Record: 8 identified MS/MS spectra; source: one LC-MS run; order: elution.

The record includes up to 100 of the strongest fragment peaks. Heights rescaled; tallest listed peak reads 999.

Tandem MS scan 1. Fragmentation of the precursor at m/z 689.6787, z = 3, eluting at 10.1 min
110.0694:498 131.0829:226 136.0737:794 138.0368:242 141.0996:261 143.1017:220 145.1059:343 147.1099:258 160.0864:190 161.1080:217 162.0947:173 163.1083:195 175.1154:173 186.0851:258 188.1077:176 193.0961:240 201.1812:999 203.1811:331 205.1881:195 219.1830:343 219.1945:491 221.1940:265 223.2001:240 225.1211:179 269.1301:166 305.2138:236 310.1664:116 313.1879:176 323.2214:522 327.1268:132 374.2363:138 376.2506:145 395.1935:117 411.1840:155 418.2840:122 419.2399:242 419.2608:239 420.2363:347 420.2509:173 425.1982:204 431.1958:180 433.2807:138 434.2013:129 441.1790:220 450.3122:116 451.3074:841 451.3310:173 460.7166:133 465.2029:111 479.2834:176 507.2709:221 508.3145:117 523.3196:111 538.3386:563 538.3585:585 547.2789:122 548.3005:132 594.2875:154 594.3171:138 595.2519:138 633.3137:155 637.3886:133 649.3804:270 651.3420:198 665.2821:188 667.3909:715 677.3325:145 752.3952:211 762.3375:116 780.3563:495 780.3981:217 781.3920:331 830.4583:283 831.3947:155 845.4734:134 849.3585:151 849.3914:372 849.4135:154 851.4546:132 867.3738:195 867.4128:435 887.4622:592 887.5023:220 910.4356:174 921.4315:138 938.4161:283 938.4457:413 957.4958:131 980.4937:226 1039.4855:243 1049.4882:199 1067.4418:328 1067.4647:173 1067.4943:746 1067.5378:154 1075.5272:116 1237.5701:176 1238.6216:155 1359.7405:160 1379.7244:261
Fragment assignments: 538.3585 (y2 +SK[iTRAQ8plex]), 667.3909 (y3 +E), 830.4583 (y4 +Y), 887.4622 (y5 +G), 420.2363 (b1 +[iTRAQ8plex]-D), 507.2709 (b2 +S), 780.3563 (b5 +SGE), 867.4128 (b6 +S), 938.4457 (b7 +A), 1067.4647 (b8 +E), 1237.5701 (b10 +LG), 649.3804 (y3-H2O), 633.3137 (b4-H2O), 849.3914 (b6-H2O), 1049.4882 (b8-H2O), 479.2834 (a2), 910.4356 (a7), 1039.4855 (a8), 136.0737 (imm. Y), 305.2138 (tag ion)
Suggested sequence: [iTRAQ8plex]-DSSGESAELGYESK[iTRAQ8plex]
Estimated probability: 0.99
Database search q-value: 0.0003
Neutral mass: 2066.014 Da

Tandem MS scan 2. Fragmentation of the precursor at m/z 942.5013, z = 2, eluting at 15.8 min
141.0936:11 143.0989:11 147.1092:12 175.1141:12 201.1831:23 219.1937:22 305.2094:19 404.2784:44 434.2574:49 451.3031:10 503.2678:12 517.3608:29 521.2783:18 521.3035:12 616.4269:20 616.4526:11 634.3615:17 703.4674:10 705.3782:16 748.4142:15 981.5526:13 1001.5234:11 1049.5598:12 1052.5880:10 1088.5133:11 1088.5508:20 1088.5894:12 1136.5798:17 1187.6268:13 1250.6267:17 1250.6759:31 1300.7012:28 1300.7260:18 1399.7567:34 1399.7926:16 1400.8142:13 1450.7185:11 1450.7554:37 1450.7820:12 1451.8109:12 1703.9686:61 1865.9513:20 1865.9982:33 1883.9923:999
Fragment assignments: 705.3782 (y6), 1049.5598 (y10), 1136.5798 (y11 +S), 1250.6267 (y12 +N), 1450.7554 (y14 +SI), 434.2574 (b1 +[iTRAQ8plex]-E), 521.2783 (b2 +S), 634.3615 (b3 +I), 748.4142 (b4 +N), 503.2678 (b2-H2O), 1883.9923 (p), 305.2094 (tag ion)
Suggested sequence: [iTRAQ8plex]-ESINSASSVTQTLSR
Estimated probability: 0.90
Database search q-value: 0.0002
Neutral mass: 1882.988 Da

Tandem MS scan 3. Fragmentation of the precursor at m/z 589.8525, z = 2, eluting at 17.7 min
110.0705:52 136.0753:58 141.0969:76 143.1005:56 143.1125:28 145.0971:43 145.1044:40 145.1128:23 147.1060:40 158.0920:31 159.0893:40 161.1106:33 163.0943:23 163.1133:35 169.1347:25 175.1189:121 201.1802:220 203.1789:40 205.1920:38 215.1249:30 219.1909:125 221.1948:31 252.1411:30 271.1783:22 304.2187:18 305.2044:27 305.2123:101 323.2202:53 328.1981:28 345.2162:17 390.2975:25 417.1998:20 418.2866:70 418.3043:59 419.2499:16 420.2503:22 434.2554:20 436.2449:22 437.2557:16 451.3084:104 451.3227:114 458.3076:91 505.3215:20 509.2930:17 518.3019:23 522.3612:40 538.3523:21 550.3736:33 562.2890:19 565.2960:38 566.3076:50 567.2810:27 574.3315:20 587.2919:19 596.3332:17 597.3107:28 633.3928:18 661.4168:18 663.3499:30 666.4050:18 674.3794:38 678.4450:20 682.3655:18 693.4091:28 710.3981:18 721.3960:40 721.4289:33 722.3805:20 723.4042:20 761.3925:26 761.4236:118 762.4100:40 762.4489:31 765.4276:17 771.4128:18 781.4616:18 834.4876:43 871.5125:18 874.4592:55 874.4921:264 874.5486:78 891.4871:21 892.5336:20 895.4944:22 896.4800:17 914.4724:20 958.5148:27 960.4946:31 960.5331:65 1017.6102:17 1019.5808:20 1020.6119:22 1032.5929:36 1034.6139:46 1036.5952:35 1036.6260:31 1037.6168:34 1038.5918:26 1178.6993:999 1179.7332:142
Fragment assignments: 175.1189 (y1 +R), 458.3076 (y4 +IGI), 674.3794 (y6 +SE), 761.4236 (y7 +S), 418.3043 (b1 +[iTRAQ8plex]-L), 505.3215 (b2 +S), 721.3960 (b4 +SE), 834.4876 (b5 +I), 158.0920 (y1-NH3), 271.1783 (y2-NH3), 328.1981 (y3-NH3), 390.2975 (a1), 693.4091 (a4), 1178.6993 (p), 305.2123 (tag ion)
Suggested sequence: [iTRAQ8plex]-LSSEIGIR
Estimated probability: 0.90
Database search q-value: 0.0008
Neutral mass: 1177.690 Da

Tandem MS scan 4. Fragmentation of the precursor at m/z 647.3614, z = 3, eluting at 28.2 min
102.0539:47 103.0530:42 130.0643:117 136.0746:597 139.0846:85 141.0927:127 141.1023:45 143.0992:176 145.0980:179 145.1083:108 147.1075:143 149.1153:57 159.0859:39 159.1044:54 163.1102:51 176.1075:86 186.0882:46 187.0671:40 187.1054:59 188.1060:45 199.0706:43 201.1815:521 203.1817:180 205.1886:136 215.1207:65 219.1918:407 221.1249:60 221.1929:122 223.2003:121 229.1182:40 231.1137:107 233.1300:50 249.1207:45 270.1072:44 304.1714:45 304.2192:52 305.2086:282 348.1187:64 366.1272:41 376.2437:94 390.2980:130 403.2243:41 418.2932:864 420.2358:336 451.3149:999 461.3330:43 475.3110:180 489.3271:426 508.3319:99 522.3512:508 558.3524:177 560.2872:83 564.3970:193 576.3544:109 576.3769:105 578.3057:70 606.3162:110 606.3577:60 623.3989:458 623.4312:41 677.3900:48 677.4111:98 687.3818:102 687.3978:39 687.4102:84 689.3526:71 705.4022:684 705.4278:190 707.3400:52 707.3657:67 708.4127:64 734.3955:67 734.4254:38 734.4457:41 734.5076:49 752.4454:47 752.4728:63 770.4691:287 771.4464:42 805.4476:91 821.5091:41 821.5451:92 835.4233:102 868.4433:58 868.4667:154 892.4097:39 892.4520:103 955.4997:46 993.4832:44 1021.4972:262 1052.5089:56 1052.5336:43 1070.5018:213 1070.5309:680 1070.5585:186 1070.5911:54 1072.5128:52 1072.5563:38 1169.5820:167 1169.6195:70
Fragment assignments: 451.3149 (y1 +K[iTRAQ8plex]), 522.3512 (y2 +A), 623.3989 (y3 +T), 770.4691 (y4 +F), 418.2932 (b1 +[iTRAQ8plex]-I), 489.3271 (b2 +A), 576.3544 (b3 +S), 705.4022 (b4 +E), 868.4667 (b5 +Y), 955.4997 (b6 +S), 1070.5309 (b7 +D), 1169.5820 (b8 +V), 752.4454 (y4-H2O), 558.3524 (b3-H2O), 687.3978 (b4-H2O), 1052.5089 (b7-H2O), 390.2980 (a1), 461.3330 (a2), 677.4111 (a4), 221.1249 (FT-CO internal), 249.1207 (FT internal), 348.1187 (YSD-H2O internal), 366.1272 (YSD internal), 102.0539 (imm. E), 136.0746 (imm. Y), 305.2086 (tag ion)
Suggested sequence: [iTRAQ8plex]-IASEYSDVFTAK[iTRAQ8plex] at M+1
Estimated probability: 0.90
Neutral mass: 1939.062 Da (M+1 peak)

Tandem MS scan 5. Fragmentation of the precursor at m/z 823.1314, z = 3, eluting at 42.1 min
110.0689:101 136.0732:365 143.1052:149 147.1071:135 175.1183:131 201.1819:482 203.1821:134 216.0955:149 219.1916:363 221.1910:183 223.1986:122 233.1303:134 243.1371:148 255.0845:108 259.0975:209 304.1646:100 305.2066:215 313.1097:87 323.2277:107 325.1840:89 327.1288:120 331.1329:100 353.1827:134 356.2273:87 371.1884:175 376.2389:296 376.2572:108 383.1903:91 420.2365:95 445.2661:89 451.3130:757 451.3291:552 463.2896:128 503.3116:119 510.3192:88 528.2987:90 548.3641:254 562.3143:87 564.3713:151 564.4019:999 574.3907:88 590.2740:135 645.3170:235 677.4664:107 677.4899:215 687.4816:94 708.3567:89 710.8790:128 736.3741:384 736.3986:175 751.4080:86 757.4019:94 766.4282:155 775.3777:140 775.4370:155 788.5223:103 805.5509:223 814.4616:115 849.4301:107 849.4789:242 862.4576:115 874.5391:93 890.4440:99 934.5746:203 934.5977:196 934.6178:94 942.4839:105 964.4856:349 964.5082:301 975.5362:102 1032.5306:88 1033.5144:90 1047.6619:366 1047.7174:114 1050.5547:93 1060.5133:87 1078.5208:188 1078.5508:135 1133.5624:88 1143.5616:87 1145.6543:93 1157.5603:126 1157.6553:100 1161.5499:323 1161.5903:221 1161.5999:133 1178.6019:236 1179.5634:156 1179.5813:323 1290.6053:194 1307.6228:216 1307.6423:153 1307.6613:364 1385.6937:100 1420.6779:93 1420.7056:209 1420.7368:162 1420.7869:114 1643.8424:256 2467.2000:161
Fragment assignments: 451.3130 (y1 +K[iTRAQ8plex]), 564.4019 (y2 +L), 677.4899 (y3 +I), 805.5509 (y4 +Q), 934.5977 (y5 +E), 1047.6619 (y6 +I), 376.2572 (b1 +[iTRAQ8plex]-A), 463.2896 (b2 +S), 736.3741 (b5 +TGD), 849.4789 (b6 +L), 964.4856 (b7 +D), 1078.5208 (b8 +N), 1179.5813 (b9 +T), 1307.6423 (b10 +Q), 1420.7368 (b11 +I), 788.5223 (y4-NH3), 445.2661 (b2-H2O), 1060.5133 (b8-H2O), 1161.5499 (b9-H2O), 1290.6053 (b10-NH3)
Suggested sequence: [iTRAQ8plex]-ASTGDLDNTQIIEQILK[iTRAQ8plex]
Estimated probability: 0.99
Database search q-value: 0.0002
Neutral mass: 2466.372 Da

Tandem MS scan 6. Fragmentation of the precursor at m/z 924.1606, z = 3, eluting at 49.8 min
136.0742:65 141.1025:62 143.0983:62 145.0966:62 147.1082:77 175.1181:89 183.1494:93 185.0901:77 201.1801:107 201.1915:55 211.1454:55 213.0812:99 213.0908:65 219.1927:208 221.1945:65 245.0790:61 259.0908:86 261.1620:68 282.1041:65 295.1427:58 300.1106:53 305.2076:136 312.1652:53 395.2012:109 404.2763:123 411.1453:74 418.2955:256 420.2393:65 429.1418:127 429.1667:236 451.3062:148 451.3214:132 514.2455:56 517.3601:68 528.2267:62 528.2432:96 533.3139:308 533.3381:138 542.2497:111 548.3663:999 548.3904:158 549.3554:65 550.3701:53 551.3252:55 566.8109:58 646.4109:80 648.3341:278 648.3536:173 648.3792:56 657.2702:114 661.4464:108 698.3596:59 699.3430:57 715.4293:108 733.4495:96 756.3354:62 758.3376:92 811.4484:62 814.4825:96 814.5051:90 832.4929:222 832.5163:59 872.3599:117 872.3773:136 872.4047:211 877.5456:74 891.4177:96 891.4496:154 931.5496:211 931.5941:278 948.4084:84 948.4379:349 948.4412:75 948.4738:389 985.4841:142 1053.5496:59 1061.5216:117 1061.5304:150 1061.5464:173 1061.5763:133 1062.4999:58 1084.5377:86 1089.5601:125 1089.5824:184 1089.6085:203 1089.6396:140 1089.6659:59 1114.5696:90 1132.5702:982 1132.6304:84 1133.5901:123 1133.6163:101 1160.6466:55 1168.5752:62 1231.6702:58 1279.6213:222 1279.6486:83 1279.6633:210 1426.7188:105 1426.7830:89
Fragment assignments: 175.1181 (y1 +R), 395.2012 (y3 +GY), 872.3773 (y7), 985.4841 (y8 +L), 1084.5377 (y9 +V), 404.2763 (b1 +[iTRAQ8plex]-V), 517.3601 (b2 +L), 646.4109 (b3 +E), 733.4495 (b4 +S), 832.5163 (b5 +V), 931.5941 (b6 +V), 715.4293 (b4-H2O), 814.5051 (b5-H2O), 136.0742 (imm. Y)
Suggested sequence: [iTRAQ8plex]-VLESVVPISDDEVVLGQYEGYR
Estimated probability: 0.90
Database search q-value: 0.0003
Neutral mass: 2769.460 Da

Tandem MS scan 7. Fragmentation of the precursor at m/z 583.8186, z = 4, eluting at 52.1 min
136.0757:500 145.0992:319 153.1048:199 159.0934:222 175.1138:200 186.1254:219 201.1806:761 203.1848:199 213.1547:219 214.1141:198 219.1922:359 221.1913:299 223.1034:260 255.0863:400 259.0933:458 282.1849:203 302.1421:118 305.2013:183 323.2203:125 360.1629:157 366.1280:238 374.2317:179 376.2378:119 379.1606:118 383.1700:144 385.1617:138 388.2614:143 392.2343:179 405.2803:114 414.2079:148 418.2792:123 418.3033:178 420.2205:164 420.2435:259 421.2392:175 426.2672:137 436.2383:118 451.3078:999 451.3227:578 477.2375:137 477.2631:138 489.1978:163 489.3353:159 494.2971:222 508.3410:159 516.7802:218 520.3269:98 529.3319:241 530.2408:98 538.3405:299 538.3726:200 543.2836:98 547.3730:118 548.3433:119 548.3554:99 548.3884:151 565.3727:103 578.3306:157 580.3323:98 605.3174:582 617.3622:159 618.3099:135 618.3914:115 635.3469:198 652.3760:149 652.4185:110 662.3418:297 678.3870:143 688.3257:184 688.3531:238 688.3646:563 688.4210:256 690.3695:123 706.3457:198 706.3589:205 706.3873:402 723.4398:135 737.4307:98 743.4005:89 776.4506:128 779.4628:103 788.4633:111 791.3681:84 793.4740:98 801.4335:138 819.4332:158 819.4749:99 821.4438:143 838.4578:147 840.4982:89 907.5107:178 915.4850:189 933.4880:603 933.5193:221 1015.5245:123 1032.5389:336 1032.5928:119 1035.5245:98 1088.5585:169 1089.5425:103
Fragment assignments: 451.3227 (y1 +K[iTRAQ8plex]), 538.3405 (y2 +S), 418.3033 (b1 +[iTRAQ8plex]-L), 578.3306 (b2 +C[Carbamidomethyl]), 635.3469 (b3 +G), 706.3873 (b4 +A), 819.4749 (b5 +L), 1032.5928 (b8 +AAA), 688.3646 (b4-H2O), 159.0934 (imm. W)
Suggested sequence: [iTRAQ8plex]-LC[Carbamidomethyl]GALAAAGM[Oxidation]IASWTSK[iTRAQ8plex]
Estimated probability: 0.85
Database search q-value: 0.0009
Neutral mass: 2331.245 Da

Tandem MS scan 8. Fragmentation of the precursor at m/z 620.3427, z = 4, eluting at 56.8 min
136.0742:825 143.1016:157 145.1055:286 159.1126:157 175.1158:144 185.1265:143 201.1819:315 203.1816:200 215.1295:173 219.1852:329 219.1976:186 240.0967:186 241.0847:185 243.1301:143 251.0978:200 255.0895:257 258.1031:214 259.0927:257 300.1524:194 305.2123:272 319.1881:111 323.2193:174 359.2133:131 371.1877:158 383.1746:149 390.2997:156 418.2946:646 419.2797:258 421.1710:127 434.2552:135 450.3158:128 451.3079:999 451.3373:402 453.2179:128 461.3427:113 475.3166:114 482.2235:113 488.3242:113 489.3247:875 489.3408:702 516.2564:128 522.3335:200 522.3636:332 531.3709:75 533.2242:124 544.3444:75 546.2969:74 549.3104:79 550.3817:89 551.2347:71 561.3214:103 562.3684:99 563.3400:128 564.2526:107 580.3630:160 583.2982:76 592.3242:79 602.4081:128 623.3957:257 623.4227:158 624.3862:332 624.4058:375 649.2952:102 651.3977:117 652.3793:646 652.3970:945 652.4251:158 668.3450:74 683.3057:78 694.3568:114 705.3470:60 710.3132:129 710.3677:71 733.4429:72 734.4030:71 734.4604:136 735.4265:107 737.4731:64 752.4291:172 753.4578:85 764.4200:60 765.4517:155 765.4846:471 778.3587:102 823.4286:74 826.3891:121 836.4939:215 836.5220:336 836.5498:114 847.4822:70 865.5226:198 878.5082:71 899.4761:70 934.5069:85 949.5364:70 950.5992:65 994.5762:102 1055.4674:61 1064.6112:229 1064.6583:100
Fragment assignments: 522.3636 (y2 +AK[iTRAQ8plex]), 623.3957 (y3 +T), 865.5226 (y5 +LE), 994.5762 (y6 +E), 418.2946 (b1 +[iTRAQ8plex]-L), 489.3408 (b2 +A), 652.3970 (b3 +Y), 765.4846 (b4 +I), 836.5220 (b5 +A), 1064.6112 (b7 +LD), 735.4265 (y4-NH3), 390.2997 (a1), 461.3427 (a2), 624.4058 (a3), 421.1710 (YEQ internal), 136.0742 (imm. Y), 305.2123 (tag ion)
Suggested sequence: [iTRAQ8plex]-LAYIALDYEQELETAK[iTRAQ8plex]
Estimated probability: 0.99
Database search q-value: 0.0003
Neutral mass: 2477.342 Da

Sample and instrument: The biological source of the sample is Arachis hypogaea. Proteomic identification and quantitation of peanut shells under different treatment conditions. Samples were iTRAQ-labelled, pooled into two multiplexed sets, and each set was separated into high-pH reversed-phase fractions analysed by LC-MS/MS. Experimental condition: run type: fraction series; material: shell; extract: high-pH reversed-phase peptide fraction; itraq channels: mixed treatment conditions. Enzyme used for proteolysis: trypsin. Instrument of acquisition: TripleTOF 5600.